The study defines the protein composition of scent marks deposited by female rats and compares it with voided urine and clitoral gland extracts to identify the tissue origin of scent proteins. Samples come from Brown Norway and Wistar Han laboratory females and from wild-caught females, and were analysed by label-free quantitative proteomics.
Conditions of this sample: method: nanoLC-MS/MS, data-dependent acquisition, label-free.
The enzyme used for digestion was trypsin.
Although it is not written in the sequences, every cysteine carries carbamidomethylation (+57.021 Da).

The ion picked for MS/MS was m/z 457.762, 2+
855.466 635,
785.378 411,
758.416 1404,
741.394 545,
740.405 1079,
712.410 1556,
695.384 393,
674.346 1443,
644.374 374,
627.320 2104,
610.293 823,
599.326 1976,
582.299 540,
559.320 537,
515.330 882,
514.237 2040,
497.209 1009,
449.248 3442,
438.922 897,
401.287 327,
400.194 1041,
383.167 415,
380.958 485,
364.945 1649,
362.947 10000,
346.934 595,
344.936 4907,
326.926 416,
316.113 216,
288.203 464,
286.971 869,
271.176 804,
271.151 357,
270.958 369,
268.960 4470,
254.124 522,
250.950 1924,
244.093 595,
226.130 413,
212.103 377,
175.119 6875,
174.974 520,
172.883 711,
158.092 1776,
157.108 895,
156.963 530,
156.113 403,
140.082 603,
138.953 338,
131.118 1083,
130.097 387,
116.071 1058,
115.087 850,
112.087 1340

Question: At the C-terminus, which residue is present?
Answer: Arginine [R].

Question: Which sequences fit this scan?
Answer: RNENLLR
Estimated confidence: very high

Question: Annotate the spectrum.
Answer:
ion	m/z
y1	175.119
y2	288.203
y3	401.287
y4	515.330
y5	644.374
y6	758.416
b2	271.151
b3	400.194
b4	514.237
b5	627.320
b6	740.405
y1-H2O	157.108
y1-NH3	158.092
y2-NH3	271.176
y6-NH3	741.394
b2-NH3	254.124
b3-NH3	383.167
b4-NH3	497.209
b5-NH3	610.293
a5	599.326
a6	712.410
parent-NH3^2	449.248
R-NH3 immonium	112.087

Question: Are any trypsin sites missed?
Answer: It contains 1, located after R1.

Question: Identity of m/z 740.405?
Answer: m/z 740.405 is labelled b6, which refers to the first 6 residues (RNENLL), charge 1+.